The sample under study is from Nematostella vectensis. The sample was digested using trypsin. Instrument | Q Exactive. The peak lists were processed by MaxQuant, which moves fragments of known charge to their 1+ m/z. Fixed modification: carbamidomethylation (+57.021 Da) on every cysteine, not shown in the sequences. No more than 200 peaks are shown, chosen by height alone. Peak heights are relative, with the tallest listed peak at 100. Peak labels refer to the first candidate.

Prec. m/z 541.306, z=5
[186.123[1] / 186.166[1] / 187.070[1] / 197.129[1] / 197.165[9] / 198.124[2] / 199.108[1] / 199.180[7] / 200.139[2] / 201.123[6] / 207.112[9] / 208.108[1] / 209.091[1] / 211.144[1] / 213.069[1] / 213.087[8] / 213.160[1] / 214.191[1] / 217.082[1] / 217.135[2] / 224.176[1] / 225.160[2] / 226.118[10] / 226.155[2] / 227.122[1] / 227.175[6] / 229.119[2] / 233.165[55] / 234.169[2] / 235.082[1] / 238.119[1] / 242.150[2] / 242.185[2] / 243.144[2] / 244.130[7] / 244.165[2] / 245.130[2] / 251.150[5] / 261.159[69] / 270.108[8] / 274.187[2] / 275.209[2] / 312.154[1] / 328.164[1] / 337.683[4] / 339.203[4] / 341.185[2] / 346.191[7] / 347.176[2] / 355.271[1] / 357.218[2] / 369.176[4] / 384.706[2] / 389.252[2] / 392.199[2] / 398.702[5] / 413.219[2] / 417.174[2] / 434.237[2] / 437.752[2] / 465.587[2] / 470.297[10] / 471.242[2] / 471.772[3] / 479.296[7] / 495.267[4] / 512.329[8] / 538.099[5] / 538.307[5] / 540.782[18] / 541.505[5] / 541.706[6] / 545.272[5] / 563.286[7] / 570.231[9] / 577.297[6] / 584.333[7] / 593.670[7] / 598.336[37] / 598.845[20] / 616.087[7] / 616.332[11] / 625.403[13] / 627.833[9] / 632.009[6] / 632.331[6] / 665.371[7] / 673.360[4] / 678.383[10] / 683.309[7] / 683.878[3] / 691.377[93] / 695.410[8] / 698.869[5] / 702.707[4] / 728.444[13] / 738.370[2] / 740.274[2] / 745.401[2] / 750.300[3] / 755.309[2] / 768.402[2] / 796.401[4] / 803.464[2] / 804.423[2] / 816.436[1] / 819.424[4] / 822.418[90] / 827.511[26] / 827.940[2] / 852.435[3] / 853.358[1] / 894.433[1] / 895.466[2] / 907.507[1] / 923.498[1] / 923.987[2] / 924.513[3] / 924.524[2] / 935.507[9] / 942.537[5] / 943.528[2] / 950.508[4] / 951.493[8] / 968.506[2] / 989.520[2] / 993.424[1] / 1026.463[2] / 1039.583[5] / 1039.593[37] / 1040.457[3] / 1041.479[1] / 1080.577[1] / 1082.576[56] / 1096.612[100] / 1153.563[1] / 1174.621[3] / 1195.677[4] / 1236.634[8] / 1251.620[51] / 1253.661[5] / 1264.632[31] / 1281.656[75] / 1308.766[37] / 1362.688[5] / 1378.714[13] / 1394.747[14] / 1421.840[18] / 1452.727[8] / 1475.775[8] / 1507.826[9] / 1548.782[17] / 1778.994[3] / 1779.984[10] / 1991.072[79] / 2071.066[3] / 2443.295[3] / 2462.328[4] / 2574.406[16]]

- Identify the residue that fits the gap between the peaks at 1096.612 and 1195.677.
  The observed gap, 99.065, agrees with the residue mass of valine (V), 99.068.

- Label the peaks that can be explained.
  m/z 1096.612: y10
m/z 1991.072: y18
m/z 1281.656: b11
m/z 261.159: y2
m/z 1308.766: y12
m/z 598.336: y11^2
m/z 1039.593: y9
m/z 1264.632: b11-17
m/z 827.511: y7
m/z 1421.840: y13
m/z 2574.406: y23
m/z 1394.747: b12
m/z 728.444: y6
m/z 470.297: b4
m/z 1507.826: b13
m/z 570.231: internal PDYGH
m/z 213.087: internal PD
m/z 695.410: b6-17
m/z 270.108: internal GPD
m/z 593.670: y16^3
m/z 199.180: internal IL-28
m/z 244.130: y2-17
m/z 632.331: b11-18^2
m/z 632.009: y17^3
m/z 201.123: internal VT
m/z 227.175: internal IL
m/z 1253.661: a11
m/z 251.150: internal HI
m/z 942.537: y8
m/z 1195.677: y11
m/z 369.176: internal VGPD
m/z 1778.994: y16
m/z 471.772: y8^2
m/z 2443.295: y22-18
m/z 924.513: b8
m/z 1174.621: y21^2
m/z 465.587: b12^3
m/z 229.119: internal LD
m/z 242.185: b2
m/z 225.160: b2-17
m/z 357.218: y3-17
m/z 200.139: b5^3
m/z 924.524: y8-18
m/z 243.144: y2-18
m/z 745.401: b13-18^2
m/z 213.160: internal LV
m/z 355.271: b3
m/z 312.154: internal PDV
m/z 211.144: internal PI
m/z 224.176: b2-18
m/z 214.191: a2

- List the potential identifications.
  - KILDKNPDYGHILVGPDVTRPINK	99%

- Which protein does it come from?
  Heparanase (NEMVEDRAFT_v1g242049, A7S0R9), residues 193 to 216.